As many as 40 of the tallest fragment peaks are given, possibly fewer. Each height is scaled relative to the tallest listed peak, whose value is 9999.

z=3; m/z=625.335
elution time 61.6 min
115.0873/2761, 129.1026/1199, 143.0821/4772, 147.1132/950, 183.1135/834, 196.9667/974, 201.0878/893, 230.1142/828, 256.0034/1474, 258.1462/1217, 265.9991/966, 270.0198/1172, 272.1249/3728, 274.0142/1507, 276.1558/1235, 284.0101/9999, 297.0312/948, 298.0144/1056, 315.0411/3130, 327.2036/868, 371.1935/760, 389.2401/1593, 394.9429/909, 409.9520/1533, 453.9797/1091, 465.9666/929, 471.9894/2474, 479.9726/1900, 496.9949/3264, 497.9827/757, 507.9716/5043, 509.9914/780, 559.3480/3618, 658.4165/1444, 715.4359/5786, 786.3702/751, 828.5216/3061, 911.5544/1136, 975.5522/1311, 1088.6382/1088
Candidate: AAEVADTQLM(+15.99)LGVGLIEK
Confidence in the match: very strong
Mods: oxidation on M10 | Elemental formula: C81H140N20O28S | Monoisotopic mass: 1872.9867 Da | Explained intensity: 49% | Backbone bonds with an ion: 12 of 17 | Protein's organism: Homo sapiens | Measured neutral mass: 1872.983 Da | Residues whose order the peaks leave open: A5-Q8, G14-L15
Peak assignments:
115.0873/2761 a2, 129.1026/1199 y1-H2O, 143.0821/4772 b2, 147.1132/950 y1, 183.1135/834 n/a, 196.9667/974 n/a, 201.0878/893 internal-AE, 230.1142/828 internal-TQ, 256.0034/1474 n/a, 258.1462/1217 y2-H2O, 265.9991/966 n/a, 270.0198/1172 n/a, 272.1249/3728 b3, 274.0142/1507 n/a, 276.1558/1235 y2, 284.0101/9999 n/a, 297.0312/948 n/a, 298.0144/1056 n/a, 315.0411/3130 n/a, 327.2036/868 internal-LGVG, 371.1935/760 b4, 389.2401/1593 y3, 394.9429/909 n/a, 409.9520/1533 n/a, 453.9797/1091 n/a, 465.9666/929 n/a, 471.9894/2474 n/a, 479.9726/1900 n/a, 496.9949/3264 n/a, 497.9827/757 n/a, 507.9716/5043 n/a, 509.9914/780 n/a, 559.3480/3618 y5, 658.4165/1444 y6, 715.4359/5786 y7, 786.3702/751 b8, 828.5216/3061 y8, 911.5544/1136 y9-CH4SO, 975.5522/1311 y9, 1088.6382/1088 y10

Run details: The specimen is from Homo sapiens. Fragmentation used: HCD.